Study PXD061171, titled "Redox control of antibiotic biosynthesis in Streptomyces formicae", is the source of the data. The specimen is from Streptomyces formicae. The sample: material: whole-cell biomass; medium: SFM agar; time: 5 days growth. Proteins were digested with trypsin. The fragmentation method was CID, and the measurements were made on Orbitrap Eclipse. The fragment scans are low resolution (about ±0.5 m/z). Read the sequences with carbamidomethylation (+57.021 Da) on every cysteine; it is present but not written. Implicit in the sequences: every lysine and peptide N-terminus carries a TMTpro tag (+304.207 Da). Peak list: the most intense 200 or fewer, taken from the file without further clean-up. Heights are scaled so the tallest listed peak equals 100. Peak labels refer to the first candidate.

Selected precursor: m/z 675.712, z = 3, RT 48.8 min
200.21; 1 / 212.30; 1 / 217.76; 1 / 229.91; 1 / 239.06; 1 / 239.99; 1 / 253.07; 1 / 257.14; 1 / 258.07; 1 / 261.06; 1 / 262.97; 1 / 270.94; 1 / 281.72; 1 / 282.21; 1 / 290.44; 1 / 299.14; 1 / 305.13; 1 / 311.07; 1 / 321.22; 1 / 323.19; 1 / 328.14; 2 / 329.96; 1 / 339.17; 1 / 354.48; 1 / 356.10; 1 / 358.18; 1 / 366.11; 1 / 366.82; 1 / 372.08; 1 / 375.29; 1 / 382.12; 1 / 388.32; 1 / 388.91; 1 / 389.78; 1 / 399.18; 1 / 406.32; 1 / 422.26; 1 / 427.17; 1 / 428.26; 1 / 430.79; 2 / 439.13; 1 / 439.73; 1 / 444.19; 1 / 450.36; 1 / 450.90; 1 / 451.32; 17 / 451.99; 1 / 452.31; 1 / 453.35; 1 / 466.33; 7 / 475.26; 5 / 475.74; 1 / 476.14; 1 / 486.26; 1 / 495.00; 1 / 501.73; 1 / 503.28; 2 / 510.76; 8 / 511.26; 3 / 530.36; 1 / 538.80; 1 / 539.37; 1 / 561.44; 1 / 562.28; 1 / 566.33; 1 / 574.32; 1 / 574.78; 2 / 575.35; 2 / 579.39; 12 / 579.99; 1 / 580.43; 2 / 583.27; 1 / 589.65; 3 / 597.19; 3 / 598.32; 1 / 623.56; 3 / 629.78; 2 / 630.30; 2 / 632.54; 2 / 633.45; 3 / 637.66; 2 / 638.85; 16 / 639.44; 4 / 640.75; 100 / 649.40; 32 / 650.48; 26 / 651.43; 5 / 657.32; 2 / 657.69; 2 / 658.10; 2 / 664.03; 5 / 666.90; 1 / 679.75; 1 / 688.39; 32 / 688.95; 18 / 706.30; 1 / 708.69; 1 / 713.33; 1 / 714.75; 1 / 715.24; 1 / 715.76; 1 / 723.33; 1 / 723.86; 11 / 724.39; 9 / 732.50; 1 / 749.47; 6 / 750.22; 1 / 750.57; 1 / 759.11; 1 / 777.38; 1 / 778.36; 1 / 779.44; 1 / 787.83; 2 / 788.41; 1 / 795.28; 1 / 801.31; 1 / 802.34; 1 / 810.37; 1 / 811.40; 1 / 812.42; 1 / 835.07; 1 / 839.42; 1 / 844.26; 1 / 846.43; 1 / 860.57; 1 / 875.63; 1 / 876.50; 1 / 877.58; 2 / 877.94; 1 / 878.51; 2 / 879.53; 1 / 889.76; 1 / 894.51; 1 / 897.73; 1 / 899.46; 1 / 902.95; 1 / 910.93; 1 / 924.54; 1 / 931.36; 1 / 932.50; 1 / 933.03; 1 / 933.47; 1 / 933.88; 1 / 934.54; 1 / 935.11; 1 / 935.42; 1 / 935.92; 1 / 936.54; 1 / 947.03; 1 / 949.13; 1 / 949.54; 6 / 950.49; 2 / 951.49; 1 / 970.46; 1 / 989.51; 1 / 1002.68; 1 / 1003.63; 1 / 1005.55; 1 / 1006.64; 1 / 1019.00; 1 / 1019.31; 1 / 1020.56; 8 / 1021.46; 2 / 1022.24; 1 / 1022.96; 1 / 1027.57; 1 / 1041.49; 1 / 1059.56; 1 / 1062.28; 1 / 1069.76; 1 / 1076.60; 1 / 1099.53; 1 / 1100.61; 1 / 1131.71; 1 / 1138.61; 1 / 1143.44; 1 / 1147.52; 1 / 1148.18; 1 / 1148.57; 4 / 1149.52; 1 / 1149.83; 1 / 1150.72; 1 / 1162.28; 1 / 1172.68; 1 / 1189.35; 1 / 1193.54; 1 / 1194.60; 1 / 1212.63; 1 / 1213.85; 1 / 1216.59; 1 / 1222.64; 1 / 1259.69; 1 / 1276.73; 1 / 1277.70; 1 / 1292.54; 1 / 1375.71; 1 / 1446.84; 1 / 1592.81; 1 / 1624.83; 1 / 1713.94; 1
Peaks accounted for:
* 451.32 = y1 +K
* 579.39 = y2 +Q
* 650.48 = y3 +A
* 749.47 = y4 +V
* 878.51 = b6
* 949.54 = b7 +A
* 475.26 = b7^2
* 1020.56 = b8 +A
* 510.76 = b8^2
* 1148.57 = b9 +Q
* 638.85 = b10^2 +Q
* 688.39 = b11^2 +V
* 723.86 = b12^2 +A
* 633.45 = y3-NH3
* 466.33 = b7-H2O^2
* 651.43 = y3+i
* 879.53 = b6+i
* 950.49 = b7+i
* 1021.46 = b8+i
* 1149.52 = b9+i
Proposed peptide: TAADNTAAQQVAQK
Conf.: 99%
Chemical formula: C73[13C]14H147N21[15N]4O29 | Cleavages seen: 8 of 13 | Protein's organism: Streptomyces formicae | Stretches of unproven order: T1-T6